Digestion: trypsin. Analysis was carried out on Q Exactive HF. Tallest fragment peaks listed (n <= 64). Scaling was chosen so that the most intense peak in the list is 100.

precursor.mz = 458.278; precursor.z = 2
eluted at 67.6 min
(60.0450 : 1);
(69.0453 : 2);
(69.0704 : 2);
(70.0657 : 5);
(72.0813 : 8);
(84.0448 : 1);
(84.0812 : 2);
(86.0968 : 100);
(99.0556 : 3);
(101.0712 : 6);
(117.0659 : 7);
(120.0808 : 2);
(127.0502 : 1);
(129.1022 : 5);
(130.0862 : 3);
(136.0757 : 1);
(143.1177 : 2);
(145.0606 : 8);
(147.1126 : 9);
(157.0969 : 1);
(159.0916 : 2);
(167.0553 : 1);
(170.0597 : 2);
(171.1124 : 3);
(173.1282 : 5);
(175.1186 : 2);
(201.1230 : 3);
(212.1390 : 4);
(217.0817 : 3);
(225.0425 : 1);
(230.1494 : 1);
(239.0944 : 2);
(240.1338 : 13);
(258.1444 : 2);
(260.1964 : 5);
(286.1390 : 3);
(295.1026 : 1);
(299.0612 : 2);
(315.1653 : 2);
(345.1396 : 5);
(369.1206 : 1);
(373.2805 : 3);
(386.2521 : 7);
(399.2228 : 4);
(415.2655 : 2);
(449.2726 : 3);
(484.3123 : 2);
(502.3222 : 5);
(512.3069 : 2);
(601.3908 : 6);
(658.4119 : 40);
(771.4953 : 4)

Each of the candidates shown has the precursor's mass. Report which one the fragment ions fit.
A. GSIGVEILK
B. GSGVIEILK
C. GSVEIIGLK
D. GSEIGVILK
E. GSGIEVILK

Which one? A, GSIGVEILK. b and y ions matched: 11 for A, 7 for B, 5 for C, 6 for D and 8 for E.

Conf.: 99%
Peak assignments: immonium S at 60.0450, immonium V at 72.0813, immonium E-H2O at 84.0448, immonium K-NH3 at 84.0812, immonium L/I at 86.0968, a2 at 117.0659, b2-H2O at 127.0502, y1-H2O at 129.1022, y1-NH3 at 130.0862, int IG-CO at 143.1177, b2 at 145.0606, y1 at 147.1126, int GV at 157.0969, int IG at 171.1124, int SI-CO at 173.1282, int SI at 201.1230, a3 at 230.1494, b3-H2O at 240.1338, b3 at 258.1444, y2 at 260.1964, int GVE at 286.1390, b4 at 315.1653, y3 at 373.2805, y7++ at 386.2521, int IGVE at 399.2228, precursor-H2O++ at 449.2726, y4-H2O at 484.3123, y4 at 502.3222, y5 at 601.3908, y6 at 658.4119, y7 at 771.4953